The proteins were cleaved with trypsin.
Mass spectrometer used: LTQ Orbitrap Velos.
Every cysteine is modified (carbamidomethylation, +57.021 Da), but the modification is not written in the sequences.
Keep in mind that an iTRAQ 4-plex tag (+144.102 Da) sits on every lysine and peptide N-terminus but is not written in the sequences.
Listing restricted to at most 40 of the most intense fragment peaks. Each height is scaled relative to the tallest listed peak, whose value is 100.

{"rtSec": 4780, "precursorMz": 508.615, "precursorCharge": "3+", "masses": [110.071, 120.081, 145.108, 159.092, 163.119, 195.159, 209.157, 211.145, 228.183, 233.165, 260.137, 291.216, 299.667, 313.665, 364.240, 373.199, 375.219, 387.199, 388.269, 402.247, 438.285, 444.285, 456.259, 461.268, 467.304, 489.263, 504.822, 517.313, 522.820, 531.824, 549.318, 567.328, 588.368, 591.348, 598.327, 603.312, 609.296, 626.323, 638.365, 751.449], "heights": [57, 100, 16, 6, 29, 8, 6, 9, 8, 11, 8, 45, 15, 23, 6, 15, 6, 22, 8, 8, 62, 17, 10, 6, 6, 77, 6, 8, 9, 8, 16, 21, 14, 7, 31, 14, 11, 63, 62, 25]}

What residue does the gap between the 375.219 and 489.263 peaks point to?
The step is 114.044; asparagine (N) has residue mass 114.043 and matches it.

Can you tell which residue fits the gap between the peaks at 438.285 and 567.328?
Spacing 129.043 -> glutamate (E), residue mass 129.043.

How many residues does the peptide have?
10 residues.

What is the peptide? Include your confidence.
MVNHFIAEFK (confident, 99%)

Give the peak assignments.
y(1) (291.216), y(2) (438.285), y(3) (567.328), y(4) (638.365), y(5) (751.449), b(2) (375.219), b(3) (489.263), b(4) (626.323), b(4)^2 (313.665), b(5)^2 (387.199), y(3)-18 (549.318), b(4)-17 (609.296), a(3) (461.268), a(4) (598.327), imm. H (110.071), imm. F (120.081), intact tag (145.108)

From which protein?
Heat shock cognate 71 kDa protein (HSPA8, P11142), residues 237 to 246.

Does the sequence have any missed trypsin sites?
No.